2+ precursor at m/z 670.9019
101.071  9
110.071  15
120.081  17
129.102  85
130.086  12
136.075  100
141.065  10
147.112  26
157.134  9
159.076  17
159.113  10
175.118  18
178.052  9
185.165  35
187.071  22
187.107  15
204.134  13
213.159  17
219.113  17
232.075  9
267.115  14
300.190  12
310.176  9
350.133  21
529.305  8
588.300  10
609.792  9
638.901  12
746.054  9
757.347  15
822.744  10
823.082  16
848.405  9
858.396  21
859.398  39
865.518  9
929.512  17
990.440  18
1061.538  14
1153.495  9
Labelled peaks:
147.11,y1
204.13,y2
929.51,y9
529.31,y10++
129.10,y1-H2O
130.09,y1-NH3
187.11,y2-NH3
300.19,y3-NH3
865.52,y9-CH4SO
638.90,precursor-CH4SO++
Candidate peptides:
- IGLKGPLM[+15.9949]TPIGK	0.90
Molecular formula: C61H109N15O16S | Monoisotopic mass: 1339.7897 Da | Mass error: -0.4 ppm | Intensity explained: 28% | Backbone bonds with an ion: 4 of 12 | Organism: Nasonia vitripennis

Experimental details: Origin (species): Nasonia vitripennis. Proteolysis was carried out with trypsin. The mass spectrometer used for acquisition was Q Exactive HF.